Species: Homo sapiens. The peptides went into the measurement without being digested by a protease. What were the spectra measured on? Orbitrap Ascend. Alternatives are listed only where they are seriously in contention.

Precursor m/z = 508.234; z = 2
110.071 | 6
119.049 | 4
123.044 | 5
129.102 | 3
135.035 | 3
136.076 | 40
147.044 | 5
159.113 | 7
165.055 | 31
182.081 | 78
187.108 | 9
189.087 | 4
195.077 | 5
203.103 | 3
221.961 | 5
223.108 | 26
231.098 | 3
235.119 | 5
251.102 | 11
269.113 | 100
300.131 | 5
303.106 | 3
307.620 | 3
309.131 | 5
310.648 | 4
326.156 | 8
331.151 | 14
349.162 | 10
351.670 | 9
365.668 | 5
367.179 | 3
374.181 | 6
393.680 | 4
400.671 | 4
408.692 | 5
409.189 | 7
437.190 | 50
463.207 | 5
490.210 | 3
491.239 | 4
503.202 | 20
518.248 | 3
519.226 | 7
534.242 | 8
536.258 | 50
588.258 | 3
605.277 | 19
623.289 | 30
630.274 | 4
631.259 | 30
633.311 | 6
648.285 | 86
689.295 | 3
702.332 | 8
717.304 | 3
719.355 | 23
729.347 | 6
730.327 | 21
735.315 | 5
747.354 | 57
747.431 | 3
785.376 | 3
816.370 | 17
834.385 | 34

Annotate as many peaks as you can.
- y1 +Y, 182.081
- y2 +S, 269.113
- b3 +NPH, 349.162
- b4 +N, 463.207
- b6 +GQ, 648.285
- b7 +V, 747.354
- b7(2+), 374.181
- b8 +S, 834.385
- y2-H2O, 251.102
- y7-H2O(2+), 393.680
- b2-NH3, 195.077
- b3-H2O, 331.151
- b5-NH3, 503.202
- b6-H2O, 630.274
- b6-NH3, 631.259
- b7-H2O, 729.347
- b7-NH3, 730.327
- b7-NH3(2+), 365.668
- b8-H2O, 816.370
- b8-H2O(2+), 408.692
- a7, 719.355
- VS-CO internal, 159.113
- VS internal, 187.108
- PH internal, 235.119
- NGQ internal, 300.131
- HNG internal, 309.131
- HNGQ internal, 437.190
- PHNGQ internal, 534.242
- PHNGQV internal, 633.311
- immonium H, 110.071
- immonium Y, 136.076

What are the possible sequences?
NPHNGQVSY - 0.99

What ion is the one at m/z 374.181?
The signal at m/z 374.181 is annotated b7(2+): the first 7 residues (NPHNGQV), charge 2+.

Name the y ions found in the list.
y1 and y2.

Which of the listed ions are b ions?
b3, b4, b6, b7 and b8.

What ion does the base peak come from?
The annotation at m/z 269.113 is y2, which stands for the last 2 residues (SY), charge 1+.